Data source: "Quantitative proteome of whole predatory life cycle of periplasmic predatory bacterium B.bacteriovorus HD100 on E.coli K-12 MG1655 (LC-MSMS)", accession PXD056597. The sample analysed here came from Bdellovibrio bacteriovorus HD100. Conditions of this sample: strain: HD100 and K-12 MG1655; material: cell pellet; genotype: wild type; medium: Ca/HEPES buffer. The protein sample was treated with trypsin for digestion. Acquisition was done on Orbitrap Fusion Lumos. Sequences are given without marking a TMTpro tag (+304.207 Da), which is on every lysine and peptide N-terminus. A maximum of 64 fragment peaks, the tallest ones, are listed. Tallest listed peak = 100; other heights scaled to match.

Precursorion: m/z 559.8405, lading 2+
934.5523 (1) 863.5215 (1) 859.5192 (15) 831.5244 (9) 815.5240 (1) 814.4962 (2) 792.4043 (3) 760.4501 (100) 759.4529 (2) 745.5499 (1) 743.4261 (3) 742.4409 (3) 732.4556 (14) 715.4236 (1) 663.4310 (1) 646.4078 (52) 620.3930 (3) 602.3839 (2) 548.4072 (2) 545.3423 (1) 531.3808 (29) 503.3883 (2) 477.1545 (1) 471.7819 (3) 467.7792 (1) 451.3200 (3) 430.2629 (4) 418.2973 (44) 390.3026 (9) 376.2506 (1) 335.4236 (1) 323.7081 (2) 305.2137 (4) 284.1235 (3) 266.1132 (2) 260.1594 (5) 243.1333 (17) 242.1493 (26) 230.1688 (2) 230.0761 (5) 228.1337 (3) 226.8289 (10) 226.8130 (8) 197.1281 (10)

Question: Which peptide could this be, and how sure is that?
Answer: LIDNVQI (prob. 0.95)

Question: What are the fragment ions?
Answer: 228.1337 is int VQ, 230.0761 is int DN, 242.1493 is y2-H2O, 243.1333 is y2-NH3, 260.1594 is y2, 305.2137 is intact tag, 390.3026 is a1, 418.2973 is b1, 503.3883 is a2, 531.3808 is b2, 646.4078 is b3, 732.4556 is a4, 742.4409 is b4-H2O, 743.4261 is b4-NH3, 760.4501 is b4, 831.5244 is a5, 859.5192 is b5

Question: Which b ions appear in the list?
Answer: b1, b2, b3, b4 and b5.

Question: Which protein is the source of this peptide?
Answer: Pantothenate synthetase (panC, Q6MHI2), residues 245 to 251.